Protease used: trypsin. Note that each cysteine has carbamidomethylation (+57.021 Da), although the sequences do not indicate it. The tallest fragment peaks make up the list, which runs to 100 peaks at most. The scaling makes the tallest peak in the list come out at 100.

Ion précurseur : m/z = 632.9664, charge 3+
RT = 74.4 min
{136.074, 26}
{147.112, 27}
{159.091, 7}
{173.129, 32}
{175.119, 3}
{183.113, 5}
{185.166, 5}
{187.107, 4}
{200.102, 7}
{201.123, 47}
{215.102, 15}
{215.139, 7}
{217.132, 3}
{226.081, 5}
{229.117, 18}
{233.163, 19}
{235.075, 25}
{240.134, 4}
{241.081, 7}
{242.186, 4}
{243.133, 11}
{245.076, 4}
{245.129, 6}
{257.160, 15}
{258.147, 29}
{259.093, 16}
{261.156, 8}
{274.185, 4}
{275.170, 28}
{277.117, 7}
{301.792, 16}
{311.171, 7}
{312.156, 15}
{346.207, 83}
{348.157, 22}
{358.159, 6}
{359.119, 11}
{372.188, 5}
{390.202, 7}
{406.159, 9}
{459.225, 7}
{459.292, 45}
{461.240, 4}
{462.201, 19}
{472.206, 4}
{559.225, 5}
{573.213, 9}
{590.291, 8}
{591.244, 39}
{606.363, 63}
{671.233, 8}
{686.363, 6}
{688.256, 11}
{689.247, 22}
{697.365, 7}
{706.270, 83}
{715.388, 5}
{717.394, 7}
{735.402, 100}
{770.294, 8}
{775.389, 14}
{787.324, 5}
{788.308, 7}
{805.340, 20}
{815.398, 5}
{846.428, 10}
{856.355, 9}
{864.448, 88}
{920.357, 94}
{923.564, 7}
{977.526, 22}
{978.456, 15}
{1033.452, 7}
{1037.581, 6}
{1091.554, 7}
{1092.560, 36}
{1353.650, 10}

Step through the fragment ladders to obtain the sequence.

The neutral mass is 1895.877 Da for the 3+ precursor at m/z 632.9664.

y ions, from the C-terminus, starting at water plus a proton (19.018):
y1 147.112: +128.094 = K
y2 275.170: +128.058 = Q
y3 346.207: +71.037 = A
y4 459.292: +113.085 = L/I
y5 606.363: +147.071 = F
y6 735.402: +129.039 = E
y7 864.448: +129.046 = E
y8 977.526: +113.078 = L/I
y9 1092.560: +115.034 = D
MH+ exceeds the last y ion by 804.32, corresponding to residues not identified by this step

Starting from a proton (1.007), the b series reads from the N-terminus:
b2 235.075: +234.068 = a mass that would fit M(+15.99) + S
b3 348.157: +113.082 = L/I
b4 462.201: +114.044 = N
b5 591.244: +129.043 = E
b6 706.270: +115.026 = D
b7 805.340: +99.070 = V
b8 920.357: +115.017 = D
b9 1033.452: +113.095 = L/I

These steps get as far as {234.068}LNEDVDLEEFLAQK, leaving the gaps open. Read L as L or I.

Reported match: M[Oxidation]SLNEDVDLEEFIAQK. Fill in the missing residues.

234.068 = M[Oxidation]S (calculated 234.067)
Total: 1895.882 Da calculated, 1895.877 Da from the precursor.

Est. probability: 0.99
Fragment assignments:
147.112: y1
173.129: internal-SL-CO
183.113: internal-SL-H2O
187.107: internal-DV-CO
200.102: internal-AQ
201.123: internal-SL
215.102: internal-DV
215.139: internal-LE-CO
229.117: internal-DL
235.075: b2
241.081: internal-EE-H2O
243.133: internal-LE
245.076: internal-ED
257.160: y2-H2O
258.147: y2-NH3
259.093: internal-EE
275.170: y2
277.117: internal-EF
346.207: y3
348.157: b3
358.159: internal-DLE
359.119: internal-NED
390.202: internal-EFI
406.159: internal-EEF
459.292: y4
461.240: internal-EFIA
462.201: b4
472.206: internal-LNED
591.244: b5
606.363: y5
688.256: b6-H2O
689.247: b6-NH3
706.270: b6
717.394: y6-H2O
735.402: y6
787.324: b7-H2O
788.308: b7-NH3
805.340: b7
846.428: y7-H2O
864.448: y7
920.357: b8
977.526: y8
1033.452: b9
1092.560: y9